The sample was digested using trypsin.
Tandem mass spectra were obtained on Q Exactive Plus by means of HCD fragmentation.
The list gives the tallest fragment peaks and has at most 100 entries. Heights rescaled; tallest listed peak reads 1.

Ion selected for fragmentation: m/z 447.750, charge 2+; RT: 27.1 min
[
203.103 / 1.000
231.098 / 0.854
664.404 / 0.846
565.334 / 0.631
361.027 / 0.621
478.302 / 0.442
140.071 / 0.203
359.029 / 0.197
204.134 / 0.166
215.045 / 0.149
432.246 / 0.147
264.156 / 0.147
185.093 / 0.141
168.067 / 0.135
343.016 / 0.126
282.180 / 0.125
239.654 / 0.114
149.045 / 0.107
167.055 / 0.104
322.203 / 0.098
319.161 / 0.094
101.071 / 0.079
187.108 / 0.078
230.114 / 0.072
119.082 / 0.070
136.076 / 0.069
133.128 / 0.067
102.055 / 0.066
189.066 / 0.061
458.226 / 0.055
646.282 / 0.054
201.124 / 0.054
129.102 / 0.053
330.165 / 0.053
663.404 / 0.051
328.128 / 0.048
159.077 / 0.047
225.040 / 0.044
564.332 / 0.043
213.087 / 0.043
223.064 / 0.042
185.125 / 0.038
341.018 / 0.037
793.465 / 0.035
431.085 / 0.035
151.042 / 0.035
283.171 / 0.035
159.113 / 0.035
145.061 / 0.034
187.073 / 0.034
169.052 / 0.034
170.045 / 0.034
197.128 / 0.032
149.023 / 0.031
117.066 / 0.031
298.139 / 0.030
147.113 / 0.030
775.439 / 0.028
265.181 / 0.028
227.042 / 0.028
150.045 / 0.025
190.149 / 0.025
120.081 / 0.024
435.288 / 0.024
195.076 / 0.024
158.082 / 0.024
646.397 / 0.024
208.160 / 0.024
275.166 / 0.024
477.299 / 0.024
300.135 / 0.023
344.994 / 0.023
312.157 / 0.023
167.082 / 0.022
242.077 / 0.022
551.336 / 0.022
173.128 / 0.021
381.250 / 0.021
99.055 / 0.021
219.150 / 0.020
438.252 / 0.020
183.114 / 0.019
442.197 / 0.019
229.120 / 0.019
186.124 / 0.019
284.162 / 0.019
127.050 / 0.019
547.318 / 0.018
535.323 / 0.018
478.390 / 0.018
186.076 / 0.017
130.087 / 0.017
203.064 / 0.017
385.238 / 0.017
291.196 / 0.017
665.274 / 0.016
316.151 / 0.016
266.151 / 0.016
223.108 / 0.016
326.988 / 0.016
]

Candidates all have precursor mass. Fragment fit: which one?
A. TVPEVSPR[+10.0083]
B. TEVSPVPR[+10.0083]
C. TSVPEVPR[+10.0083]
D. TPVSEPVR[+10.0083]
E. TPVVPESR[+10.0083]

B, i.e. TEVSPVPR[+10.0083]. Count the b and y ions that match: 3 for A, 10 for B, 3 for C, 2 for D and 1 for E.

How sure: 99%
Fragment assignments:
185.125,y1
282.180,y2
381.250,y3
478.302,y4
239.654,y4++
565.334,y5
283.171,y5++
664.404,y6
231.098,b2
330.165,b3
547.318,y5-H2O
646.397,y6-H2O
775.439,y7-H2O
213.087,b2-H2O
312.157,b3-H2O
203.103,a2
159.113,internal VS-CO
167.082,internal SP-H2O
185.093,internal SP
187.108,internal VS
197.128,internal PV
201.124,internal EV-CO
229.120,internal EV
266.151,internal VSP-H2O
284.162,internal VSP
298.139,internal EVS-H2O
316.151,internal EVS
102.055,imm(E)